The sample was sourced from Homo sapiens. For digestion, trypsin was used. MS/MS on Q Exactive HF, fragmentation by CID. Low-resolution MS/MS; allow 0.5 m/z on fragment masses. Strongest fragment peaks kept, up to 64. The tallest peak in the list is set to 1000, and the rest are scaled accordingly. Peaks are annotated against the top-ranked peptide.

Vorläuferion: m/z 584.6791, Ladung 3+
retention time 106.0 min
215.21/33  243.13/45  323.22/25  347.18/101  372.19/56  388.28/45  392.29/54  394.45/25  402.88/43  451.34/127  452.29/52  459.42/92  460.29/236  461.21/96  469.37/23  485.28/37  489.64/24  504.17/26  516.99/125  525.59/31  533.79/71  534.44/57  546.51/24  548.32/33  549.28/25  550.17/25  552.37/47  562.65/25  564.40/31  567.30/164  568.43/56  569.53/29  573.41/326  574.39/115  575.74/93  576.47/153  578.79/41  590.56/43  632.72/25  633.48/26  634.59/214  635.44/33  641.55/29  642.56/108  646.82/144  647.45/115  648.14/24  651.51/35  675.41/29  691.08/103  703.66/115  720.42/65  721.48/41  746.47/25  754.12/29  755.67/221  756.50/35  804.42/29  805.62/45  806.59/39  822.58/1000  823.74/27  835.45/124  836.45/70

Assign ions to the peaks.
215.21 a2, 243.13 b2, 347.18 y3, 372.19 b3, 459.42 b5 2+, 460.29 y4, 461.21 y4 isotope, 485.28 b4, 516.99 b6 2+, 573.41 y5, 574.39 y5 isotope, 634.59 y8 2+, 646.82 b8 2+, 691.08 y9 2+, 703.66 b9 2+, 720.42 y6, 755.67 y10 2+, 835.45 y7, 836.45 y7 isotope

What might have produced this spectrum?
IEEIK[TMTpro]DFLLTAR [very high, 99%]

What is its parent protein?
Large ribosomal subunit protein eL38 (RPL38, P63173), residues 5 to 16.

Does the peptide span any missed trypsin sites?
Cleavage was missed after K5, for a total of 1.

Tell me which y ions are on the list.
y3, y4, y5, y6, y7, y8, y9 and y10.